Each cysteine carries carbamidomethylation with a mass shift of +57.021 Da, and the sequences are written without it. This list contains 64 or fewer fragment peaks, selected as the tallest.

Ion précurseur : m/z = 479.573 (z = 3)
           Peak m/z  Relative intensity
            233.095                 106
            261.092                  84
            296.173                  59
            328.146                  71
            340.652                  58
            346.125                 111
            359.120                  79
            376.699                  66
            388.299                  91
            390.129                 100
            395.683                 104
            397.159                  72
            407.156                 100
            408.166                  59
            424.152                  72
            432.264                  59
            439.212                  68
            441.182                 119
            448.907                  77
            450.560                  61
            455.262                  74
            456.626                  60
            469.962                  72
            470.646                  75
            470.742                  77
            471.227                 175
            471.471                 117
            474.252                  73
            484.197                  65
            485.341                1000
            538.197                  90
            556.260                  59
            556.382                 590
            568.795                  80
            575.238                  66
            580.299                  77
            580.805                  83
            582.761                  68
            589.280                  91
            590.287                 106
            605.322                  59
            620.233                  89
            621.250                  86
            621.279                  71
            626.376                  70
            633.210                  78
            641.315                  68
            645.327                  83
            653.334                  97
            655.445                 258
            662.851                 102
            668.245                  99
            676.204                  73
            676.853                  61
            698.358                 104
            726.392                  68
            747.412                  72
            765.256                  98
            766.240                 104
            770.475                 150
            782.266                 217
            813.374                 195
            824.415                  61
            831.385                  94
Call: MEYNEDVAPLKK
Est. probability: 99%
Competing matches: n/a
PTMs: none; Theoretical neutral mass: 1435.7017 Da; Share of listed intensity explained: 43%; Order taken from the database: L10-K12
Peaks accounted for:
- 388.299: y3
- 485.341: y4
- 556.382: y5
- 655.445: y6
- 770.475: y7
- 653.334: y11++
- 261.092: b2
- 424.152: b3
- 538.197: b4
- 782.266: b6
- 580.299: y10-NH3++
- 233.095: a2
- 359.120: int(NED)
- 407.156: int(EYN)
- 580.805: y10-NH3++ iso1

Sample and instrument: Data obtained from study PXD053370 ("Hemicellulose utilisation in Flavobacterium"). Sample: Flavobacterium sp. F52. Cultures harvested at mid-late growth, lysed by boiling in LDS buffer, single SDS-PAGE gel band excised, reduced/alkylated, trypsin digested; nanoLC-ESI-MS/MS on Orbitrap Fusion, 60 min gradient, 25 cm column; MaxQuant LFQ. Experimental condition: strain: DSM2064 (UW101); material: whole cells; medium: minimal A medium with glucose. For digestion, trypsin was used. Measurements were performed with Orbitrap Fusion as the instrument.